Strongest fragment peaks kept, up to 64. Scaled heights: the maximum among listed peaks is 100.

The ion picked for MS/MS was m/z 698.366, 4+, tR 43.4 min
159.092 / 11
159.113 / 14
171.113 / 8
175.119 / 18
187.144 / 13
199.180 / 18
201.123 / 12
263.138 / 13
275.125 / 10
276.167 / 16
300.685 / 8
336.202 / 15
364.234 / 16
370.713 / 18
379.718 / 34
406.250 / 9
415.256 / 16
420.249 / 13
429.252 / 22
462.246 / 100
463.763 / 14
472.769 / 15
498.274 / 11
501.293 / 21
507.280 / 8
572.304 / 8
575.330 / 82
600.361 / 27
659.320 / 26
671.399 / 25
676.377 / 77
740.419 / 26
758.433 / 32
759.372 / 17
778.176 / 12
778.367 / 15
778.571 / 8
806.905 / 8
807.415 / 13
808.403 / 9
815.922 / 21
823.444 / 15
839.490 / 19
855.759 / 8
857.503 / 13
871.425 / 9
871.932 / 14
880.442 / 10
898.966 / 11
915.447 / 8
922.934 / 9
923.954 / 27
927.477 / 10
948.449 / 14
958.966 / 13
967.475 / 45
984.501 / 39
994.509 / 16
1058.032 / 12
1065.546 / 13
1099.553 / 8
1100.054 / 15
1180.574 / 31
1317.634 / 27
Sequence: LIHHVASVSSELSIHDAGNFTIWTR (prob. 99%)
Modifications: none
Elemental formula: C125H192N36O37
Calculated monoisotopic mass: 2789.4249 Da
Bonds covered: 21 of 24
Observed mass: 2789.435 Da
Stretches of unproven order: L1-H3, S13-I14
Fragment ions: 159.092 = imm W, 171.113 = internal-VA, 175.119 = y1, 199.180 = a2, 201.123 = internal-LS, 275.125 = internal-HH, 276.167 = y2, 300.685 = b5²⁺, 336.202 = b6²⁺, 364.234 = b3, 370.713 = b7-H2O²⁺, 379.718 = b7²⁺, 420.249 = b8-H2O²⁺, 429.252 = b8²⁺, 462.246 = y3, 463.763 = b9-H2O²⁺, 472.769 = b9²⁺, 501.293 = b4, 507.280 = b10-H2O²⁺, 575.330 = y4, 600.361 = b5, 659.320 = y11²⁺, 671.399 = b6, 676.377 = y5, 740.419 = b7-H2O, 758.433 = b7, 759.372 = y13²⁺, 815.922 = y14²⁺, 823.444 = y6, 839.490 = b8-H2O, 857.503 = b8, 871.932 = y15-NH3²⁺, 880.442 = y15²⁺, 898.966 = b17²⁺, 915.447 = y16-NH3²⁺, 923.954 = y16²⁺, 927.477 = b18²⁺, 958.966 = y17-NH3²⁺, 967.475 = y17²⁺, 984.501 = b19²⁺, 994.509 = y8, 1058.032 = b20²⁺, 1065.546 = y9, 1099.553 = b21-H2O²⁺, 1100.054 = b21-NH3²⁺, 1180.574 = y10, 1317.634 = y11

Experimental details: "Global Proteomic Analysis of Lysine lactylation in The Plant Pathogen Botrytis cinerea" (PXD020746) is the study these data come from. Sample details: organism: Botrytis cinerea; strain: B05.10; material: mycelium; genotype: wild type; medium: YEPD; extract: anti-lactyllysine enriched tryptic peptides. Digestion enzyme: trypsin. Fragmentation: HCD; instrument: Q Exactive HF.